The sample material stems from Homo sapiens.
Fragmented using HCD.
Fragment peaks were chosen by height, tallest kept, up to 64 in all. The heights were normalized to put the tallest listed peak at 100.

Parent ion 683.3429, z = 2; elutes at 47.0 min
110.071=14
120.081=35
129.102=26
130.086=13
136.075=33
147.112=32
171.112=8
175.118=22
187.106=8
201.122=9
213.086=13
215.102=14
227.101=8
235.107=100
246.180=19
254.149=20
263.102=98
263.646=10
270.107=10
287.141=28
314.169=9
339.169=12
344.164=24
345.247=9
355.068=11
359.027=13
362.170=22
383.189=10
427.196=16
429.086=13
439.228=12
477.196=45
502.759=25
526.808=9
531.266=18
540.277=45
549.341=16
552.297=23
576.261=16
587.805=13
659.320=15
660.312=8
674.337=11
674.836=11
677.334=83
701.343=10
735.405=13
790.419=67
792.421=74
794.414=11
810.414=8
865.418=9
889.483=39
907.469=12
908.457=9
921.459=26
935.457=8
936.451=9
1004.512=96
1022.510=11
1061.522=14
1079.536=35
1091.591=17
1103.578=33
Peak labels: imm H = 110.071 | imm F = 120.081 | imm Y = 136.075 | y1 = 175.118 | internal VD-CO = 187.106 | internal VD = 215.102 | a2 = 235.107 | b2 = 263.102 | internal VDV = 314.169 | y5++ = 339.169 | b3-H2O = 344.164 | b3 = 362.170 | y3 = 439.228 | b4 = 477.196 | y8++ = 502.759 | y4 = 540.277 | y9++ = 552.297 | b5 = 576.261 | y5-H2O = 659.320 | y5-NH3 = 660.312 | prec-H2O++ = 674.337 | prec-NH3++ = 674.836 | y5 = 677.334 | y6 = 790.419 | y7 = 889.483 | y8 = 1004.512 | y9 = 1103.578
Interpretation: DFVDVLHTYTR, 99%
Modified residues: none | Molecular formula: C62H92N16O19 | Bond coverage: 8 of 10 | Protein: Endothelial lipase (LIPG, Q9Y5X9) | Location: 214-224